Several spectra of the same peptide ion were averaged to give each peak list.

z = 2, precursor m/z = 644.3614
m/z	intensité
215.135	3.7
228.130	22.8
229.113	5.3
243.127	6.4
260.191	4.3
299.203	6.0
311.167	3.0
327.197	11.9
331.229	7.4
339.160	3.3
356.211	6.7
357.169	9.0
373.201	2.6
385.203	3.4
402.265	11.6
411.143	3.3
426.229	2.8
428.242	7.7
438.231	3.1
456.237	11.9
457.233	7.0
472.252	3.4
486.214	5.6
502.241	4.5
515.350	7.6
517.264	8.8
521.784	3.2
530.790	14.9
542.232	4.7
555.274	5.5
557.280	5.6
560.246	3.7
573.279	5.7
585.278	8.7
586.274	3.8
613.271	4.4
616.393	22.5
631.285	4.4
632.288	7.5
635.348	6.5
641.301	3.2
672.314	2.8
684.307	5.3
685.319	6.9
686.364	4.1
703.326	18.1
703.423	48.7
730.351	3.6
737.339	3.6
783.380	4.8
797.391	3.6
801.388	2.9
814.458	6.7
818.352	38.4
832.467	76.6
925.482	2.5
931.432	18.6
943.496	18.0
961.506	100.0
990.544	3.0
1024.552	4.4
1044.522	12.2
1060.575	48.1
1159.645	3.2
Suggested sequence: AGVVEESTIAALK (prob. 99%)
Modifications: none; Molecular formula: C56H98N14O20; Intensity explained: 69%
Ions assigned:
y9 961.506
y8 832.467
y7 703.423
y10 1060.575
b3 228.130
y6 616.393
y9-H2O 943.496
y10^2 530.790
b5 456.237
b4 327.197
y4 402.265
b6 585.278
a5 428.242
y5 515.350
y3 331.229
b5 13C 457.233
y8-H2O 814.458
precursor-H2O^2 635.348
a4 299.203
a6 557.280
int. VE 229.113
y2 260.191
b6 13C 586.274
int. TI 215.135
int. GVVE 385.203
y9-H2O^2 472.252
y11 1159.645
y10-H2O^2 521.784
b5-H2O 438.231
b7 672.314
int. STIA 373.201

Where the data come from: In terms of species, the sample is from Zea mays. Frag. method: CID.